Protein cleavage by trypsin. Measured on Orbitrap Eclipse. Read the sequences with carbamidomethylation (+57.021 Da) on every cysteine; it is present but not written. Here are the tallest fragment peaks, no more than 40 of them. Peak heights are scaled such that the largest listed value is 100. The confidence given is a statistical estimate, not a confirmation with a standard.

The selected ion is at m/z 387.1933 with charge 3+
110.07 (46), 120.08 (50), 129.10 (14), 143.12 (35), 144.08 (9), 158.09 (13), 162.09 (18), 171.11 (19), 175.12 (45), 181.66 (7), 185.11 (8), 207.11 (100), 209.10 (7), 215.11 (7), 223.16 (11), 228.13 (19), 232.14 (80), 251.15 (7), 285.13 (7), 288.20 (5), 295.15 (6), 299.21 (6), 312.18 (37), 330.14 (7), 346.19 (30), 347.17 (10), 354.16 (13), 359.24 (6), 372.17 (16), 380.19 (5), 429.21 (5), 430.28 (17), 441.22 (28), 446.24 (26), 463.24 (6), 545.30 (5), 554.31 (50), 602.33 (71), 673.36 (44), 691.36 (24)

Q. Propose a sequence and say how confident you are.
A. SFSFHIEHR - high, 99%

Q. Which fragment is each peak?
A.
110.07 immonium H
120.08 immonium F
158.09 y1-NH3+
175.12 y1+
207.11 a2+
223.16 internal HI-CO
251.15 internal HI
285.13 internal FH
295.15 y2-NH3+
312.18 y2+
346.19 y5++
354.16 internal SFH-H2O
372.17 internal SFH
380.19 internal HIE
441.22 y3+
463.24 y7++
554.31 y4+
691.36 y5+

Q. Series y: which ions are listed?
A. y1, y2, y3, y4, y5 and y7.

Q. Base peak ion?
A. The peak at m/z 207.11 is the ion a2+, which here means the first 2 residues (SF), charge 1+, minus CO.

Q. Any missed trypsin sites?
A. No missed cleavages.